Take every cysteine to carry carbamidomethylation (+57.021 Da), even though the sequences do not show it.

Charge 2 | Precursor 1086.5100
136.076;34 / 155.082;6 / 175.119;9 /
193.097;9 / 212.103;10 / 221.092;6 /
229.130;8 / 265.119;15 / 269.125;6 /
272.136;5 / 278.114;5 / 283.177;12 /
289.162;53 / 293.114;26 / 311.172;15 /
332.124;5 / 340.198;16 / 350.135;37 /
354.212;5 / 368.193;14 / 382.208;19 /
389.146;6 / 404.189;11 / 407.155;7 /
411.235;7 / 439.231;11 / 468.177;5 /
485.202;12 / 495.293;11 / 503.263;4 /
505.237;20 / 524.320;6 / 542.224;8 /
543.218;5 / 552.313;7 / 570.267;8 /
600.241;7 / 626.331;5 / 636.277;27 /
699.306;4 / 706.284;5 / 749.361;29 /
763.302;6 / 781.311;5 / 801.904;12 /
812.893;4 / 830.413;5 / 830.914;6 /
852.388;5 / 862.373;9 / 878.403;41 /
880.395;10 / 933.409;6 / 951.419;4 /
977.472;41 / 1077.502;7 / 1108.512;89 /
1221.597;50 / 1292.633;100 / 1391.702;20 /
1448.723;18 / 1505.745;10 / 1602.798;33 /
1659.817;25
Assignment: YEGYGPGGVAIMVELMTDNR
Reliability: confident
Formula: C94H146N24O31S2
Calculated monoisotopic mass: 2171.0027 Da
Error: +1.3 ppm
Explained intensity: 84%
Bond coverage: 18 of 19
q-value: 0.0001
Organism: Dehalobacter restrictus
Marked peaks: immonium Y 136.076 | internal GP 155.082 | y1 175.119 | internal GY-CO 193.097 | internal GPG 212.103 | internal GY 221.092 | a2 265.119 | internal GPGG 269.125 | y2-NH3 272.136 | internal GYG 278.114 | y2 289.162 | b2 293.114 | internal PGGV 311.172 | b3-H2O 332.124 | b3 350.135 | internal PGGVA 382.208 | y3 404.189 | internal EGYG 407.155 | internal PGGVAI 495.293 | y4 505.237 | y5 636.277 | b7-H2O 706.284 | y6 749.361 | b8-H2O 763.302 | b8 781.311 | y15++ 801.904 | y16++ 830.413 | y16++ iso1 830.914 | b9-H2O 862.373 | y7 878.403 | b10-H2O 933.409 | b10 951.419 | y8 977.472 | prec-H2O++ 1077.502 | y9 1108.512 | y10 1221.597 | y11 1292.633 | y12 1391.702 | y13 1448.723 | y14 1505.745 | y15 1602.798 | y16 1659.817

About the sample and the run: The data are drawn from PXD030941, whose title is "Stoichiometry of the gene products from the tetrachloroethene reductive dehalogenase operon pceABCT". Sample: Dehalobacter restrictus. Protease for the digest: trypsin. Instrument: Orbitrap Exploris 480; fragmentation: HCD.